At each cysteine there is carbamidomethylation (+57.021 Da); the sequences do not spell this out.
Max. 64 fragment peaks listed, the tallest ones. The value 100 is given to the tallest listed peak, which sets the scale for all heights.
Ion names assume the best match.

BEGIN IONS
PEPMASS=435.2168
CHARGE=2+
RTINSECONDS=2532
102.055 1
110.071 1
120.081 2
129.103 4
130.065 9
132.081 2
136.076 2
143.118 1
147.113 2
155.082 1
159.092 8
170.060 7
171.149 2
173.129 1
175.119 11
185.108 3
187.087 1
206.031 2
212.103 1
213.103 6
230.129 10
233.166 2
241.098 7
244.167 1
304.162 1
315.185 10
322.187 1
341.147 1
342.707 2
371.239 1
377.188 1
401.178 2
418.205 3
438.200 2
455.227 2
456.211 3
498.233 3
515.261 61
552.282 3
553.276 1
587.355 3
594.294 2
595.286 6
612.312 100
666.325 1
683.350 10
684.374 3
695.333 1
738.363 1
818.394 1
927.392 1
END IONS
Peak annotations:
y1 +R: 175.119
y2 +E: 304.162
y3 +N: 418.205
y4 +P: 515.261
y5 +P: 612.312
y6 +A: 683.350
y3-NH3: 401.178
y4-NH3: 498.233
y5-NH3: 595.286
y6-NH3: 666.325
a2: 230.129
PN internal: 212.103
PNE internal: 341.147
PPNE internal: 438.200
immonium E: 102.055
immonium W: 159.092
Best hit: WAPPNER
Confidence: 0.99
Modifications: none; Formula: C39H56N12O11; Matched intensity: 71%; Bonds covered: 6 of 6; Observed mass: 868.419 Da; Order taken from the database: none

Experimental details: Protein cleavage by trypsin. Data acquired on Orbitrap Fusion Lumos.